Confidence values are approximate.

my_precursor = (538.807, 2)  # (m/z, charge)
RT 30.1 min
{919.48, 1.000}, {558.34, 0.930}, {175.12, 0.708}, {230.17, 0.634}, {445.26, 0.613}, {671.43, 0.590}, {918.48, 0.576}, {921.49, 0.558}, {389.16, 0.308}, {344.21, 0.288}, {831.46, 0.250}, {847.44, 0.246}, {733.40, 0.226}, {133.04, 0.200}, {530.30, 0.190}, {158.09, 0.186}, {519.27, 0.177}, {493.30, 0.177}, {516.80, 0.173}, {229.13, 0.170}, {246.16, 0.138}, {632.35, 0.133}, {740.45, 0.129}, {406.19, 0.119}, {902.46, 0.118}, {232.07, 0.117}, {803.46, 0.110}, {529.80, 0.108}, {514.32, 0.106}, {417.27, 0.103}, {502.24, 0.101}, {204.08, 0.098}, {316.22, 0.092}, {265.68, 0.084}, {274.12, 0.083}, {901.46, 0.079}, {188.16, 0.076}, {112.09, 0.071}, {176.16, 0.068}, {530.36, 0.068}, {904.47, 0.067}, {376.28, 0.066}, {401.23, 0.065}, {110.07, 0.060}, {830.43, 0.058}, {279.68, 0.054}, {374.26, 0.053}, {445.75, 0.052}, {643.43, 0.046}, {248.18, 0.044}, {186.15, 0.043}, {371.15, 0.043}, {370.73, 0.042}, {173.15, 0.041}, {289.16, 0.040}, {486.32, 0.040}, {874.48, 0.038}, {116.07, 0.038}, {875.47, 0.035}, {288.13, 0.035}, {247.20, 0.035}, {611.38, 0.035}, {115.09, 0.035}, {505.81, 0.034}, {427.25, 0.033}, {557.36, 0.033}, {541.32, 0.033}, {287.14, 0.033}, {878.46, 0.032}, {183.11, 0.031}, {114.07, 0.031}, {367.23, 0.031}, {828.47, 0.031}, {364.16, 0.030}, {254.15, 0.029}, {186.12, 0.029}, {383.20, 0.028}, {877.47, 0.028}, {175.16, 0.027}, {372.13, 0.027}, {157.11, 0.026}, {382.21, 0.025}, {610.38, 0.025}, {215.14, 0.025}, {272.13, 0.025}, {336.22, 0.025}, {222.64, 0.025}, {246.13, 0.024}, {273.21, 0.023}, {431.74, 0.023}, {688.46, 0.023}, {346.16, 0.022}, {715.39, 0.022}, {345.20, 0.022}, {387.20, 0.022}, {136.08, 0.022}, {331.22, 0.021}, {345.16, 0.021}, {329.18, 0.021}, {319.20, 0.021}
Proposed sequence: (+229.16)-NTIIC(+57.02)AR
Reliability: secure
PTMs: a TMT 6/10/11-plex tag on the N-terminus and carbamidomethylation on C5; Calculated monoisotopic mass: 1075.6011 Da; Bonds covered: 6 of 6; Measured neutral mass: 1075.599 Da; Peptide ends: one end was not made by the enzyme; Residues whose order the peaks leave open: none
Labelled peaks: 558.34 [b3] | 175.12 [y1] | 230.17 [cleaved tag] | 445.26 [b2] | 671.43 [b4] | 389.16 [y3-17] | 344.21 [b1] | 831.46 [b5] | 733.40 [y6] | 133.04 [C(cam) immonium] | 530.30 [precursor-17^2] | 158.09 [y1-17] | 519.27 [y4] | 229.13 [y2-17] | 246.16 [y2] | 632.35 [y5] | 406.19 [y3] | 232.07 [internal C(+57.02)A] | 803.46 [a5] | 529.80 [precursor-18^2] | 417.27 [a2] | 502.24 [y4-17] | 204.08 [internal C(+57.02)A-28] | 316.22 [a1] | 274.12 [internal IC(+57.02)] | 112.09 [R-17 immonium] | 643.43 [a4] | 427.25 [b2-18] | 541.32 [b3-17] | 157.11 [y1-18] | 215.14 [internal TI] | 246.13 [internal IC(+57.02)-28] | 715.39 [y6-18] | 387.20 [internal IIC(+57.02)] | 345.16 [internal IC(+57.02)A]

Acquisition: Species listed for the study: Homo sapiens and Mus musculus. Sample details: method: TMT isobaric labelling, high pH reversed-phase fractionation, nanoLC-MS/MS DDA; fraction: fraction 10. Proteolytic enzyme: trypsin. Method used for fragmentation: HCD.